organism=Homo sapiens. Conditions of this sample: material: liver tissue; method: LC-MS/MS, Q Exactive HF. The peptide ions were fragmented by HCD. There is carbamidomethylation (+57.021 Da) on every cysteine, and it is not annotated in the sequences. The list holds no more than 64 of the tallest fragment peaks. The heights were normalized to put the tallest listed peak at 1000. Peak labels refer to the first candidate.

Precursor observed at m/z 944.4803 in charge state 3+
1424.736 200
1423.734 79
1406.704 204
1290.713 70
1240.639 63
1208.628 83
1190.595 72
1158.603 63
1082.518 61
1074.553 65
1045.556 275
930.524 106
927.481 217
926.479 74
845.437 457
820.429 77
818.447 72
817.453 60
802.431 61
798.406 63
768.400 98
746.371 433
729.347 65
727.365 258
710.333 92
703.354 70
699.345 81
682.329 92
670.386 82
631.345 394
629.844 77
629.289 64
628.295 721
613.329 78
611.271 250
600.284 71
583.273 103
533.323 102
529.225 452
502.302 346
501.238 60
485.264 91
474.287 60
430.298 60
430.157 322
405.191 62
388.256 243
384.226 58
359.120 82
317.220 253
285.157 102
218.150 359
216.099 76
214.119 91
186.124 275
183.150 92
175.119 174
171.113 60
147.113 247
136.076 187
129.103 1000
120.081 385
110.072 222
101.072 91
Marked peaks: 147.11 is y1 | 218.15 is y2 | 317.22 is y3 | 388.26 is y4 | 502.30 is y5 | 631.35 is y6 | 746.37 is y7 | 845.44 is y8 | 1045.56 is y10 | 1208.63 is y11 | 186.12 is b2 | 533.32 is b5 | 670.39 is b6 | 817.45 is b7 | 129.10 is y1-H2O | 613.33 is y6-H2O | 729.35 is y7-NH3 | 927.48 is y9-NH3 | 1190.60 is y11-H2O | 1406.70 is y13-H2O | 171.11 is AV internal | 285.16 is NAV internal | 359.12 is DEN internal | 430.16 is DENA internal | 485.26 is PIHH internal | 110.07 is immonium H | 120.08 is immonium F | 136.08 is immonium Y
Proposed sequence: GKPIHHFVGVSTFSQ(deam)YTVVDENAVAK
Certainty: more likely than not, 70%
Other contenders: GKPIHHFVGVSTFSQYTVVDENAVAK isolated at M+1 [less likely, 30%]
The extra dalton could be deamidation or an isotope peak.
Precursor neutral mass: 2830.419 Da